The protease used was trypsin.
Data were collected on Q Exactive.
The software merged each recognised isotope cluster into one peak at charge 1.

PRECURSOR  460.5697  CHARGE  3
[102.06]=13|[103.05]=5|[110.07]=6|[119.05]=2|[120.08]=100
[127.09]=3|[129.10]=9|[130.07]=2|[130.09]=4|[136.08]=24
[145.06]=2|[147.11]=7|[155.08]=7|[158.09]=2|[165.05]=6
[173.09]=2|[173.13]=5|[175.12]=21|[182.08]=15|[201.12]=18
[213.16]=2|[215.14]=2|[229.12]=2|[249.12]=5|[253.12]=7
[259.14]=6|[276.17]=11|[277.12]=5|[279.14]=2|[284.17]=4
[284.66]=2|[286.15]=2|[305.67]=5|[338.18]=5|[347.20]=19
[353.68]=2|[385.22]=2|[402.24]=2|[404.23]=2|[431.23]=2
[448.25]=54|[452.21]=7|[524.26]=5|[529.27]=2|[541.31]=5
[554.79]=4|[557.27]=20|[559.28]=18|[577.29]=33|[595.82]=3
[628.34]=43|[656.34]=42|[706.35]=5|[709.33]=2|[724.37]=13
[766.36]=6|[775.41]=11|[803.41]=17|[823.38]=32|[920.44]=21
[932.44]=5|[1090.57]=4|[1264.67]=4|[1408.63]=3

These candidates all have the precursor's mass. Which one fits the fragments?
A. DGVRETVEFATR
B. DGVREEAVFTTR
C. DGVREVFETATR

Option C.

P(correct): 0.99
Explained peaks: immonium E (102.06); immonium F (120.08); a2 (145.06); internal TA-H2O (155.08); y1-NH3 (158.09); internal TA (173.09); y1 (175.12); internal EV-CO (201.12); internal EV (229.12); internal FE-CO (249.12); y2-NH3 (259.14); y2 (276.17); internal FE (277.12); b5^2 (279.14); internal RE (286.15); y3 (347.20); y6-H2O^2 (353.68); internal VRE (385.22); y4-NH3 (431.23); y4 (448.25); a5 (529.27); y9^2 (554.79); b5 (557.27); y5-H2O (559.28); y5 (577.29); y10-NH3^2 (595.82); a6 (628.34); b6 (656.34); y6-H2O (706.35); y6 (724.37); a7 (775.41); b7 (803.41); b8 (932.44); y9-H2O (1090.57); y11 (1264.67)